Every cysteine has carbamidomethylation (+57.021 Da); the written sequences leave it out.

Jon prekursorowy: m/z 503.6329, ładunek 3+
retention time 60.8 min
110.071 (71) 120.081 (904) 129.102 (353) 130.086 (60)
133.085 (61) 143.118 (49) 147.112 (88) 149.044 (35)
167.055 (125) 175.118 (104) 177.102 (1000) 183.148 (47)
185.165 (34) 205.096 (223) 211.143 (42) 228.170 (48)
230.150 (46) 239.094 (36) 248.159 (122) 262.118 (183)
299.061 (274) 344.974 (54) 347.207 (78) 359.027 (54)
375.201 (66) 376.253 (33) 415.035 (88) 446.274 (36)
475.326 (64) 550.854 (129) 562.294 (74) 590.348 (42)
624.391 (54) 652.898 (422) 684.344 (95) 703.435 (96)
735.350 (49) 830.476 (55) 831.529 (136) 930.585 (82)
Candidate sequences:
#1 GFGFGLVKLDVKTK [99%]
Elemental formula: C72H117N17O18 | Monoisotopic mass: 1507.8762 Da | Precursor mass error: +0.4 ppm | Bond coverage: 11 of 13 | Protein: Non-selective voltage-gated ion channel VDAC2 (VDAC2, P45880) | Precursor neutral mass: 1507.877 Da | Order not fixed by the main ion series: G1-F2, G5-L6
Assignments: imm F 120.08; y1-H2O 129.10; y1-NH3 130.09; y1 147.11; a2 177.10; b2 205.10; int. VK 228.17; y2-H2O 230.15; y2 248.16; b3 262.12; int. GFGL 375.20; y3 376.25; y4 475.33; y10(2+) 550.85; y5 590.35; y11(2+) 624.39; y12(2+) 652.90; y6 703.44; y7 831.53; y8 930.59

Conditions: Species sampled: Homo sapiens. Experimental condition: material: ejaculated spermatozoa. The digesting enzyme was trypsin. Tandem mass spectra were obtained by HCD.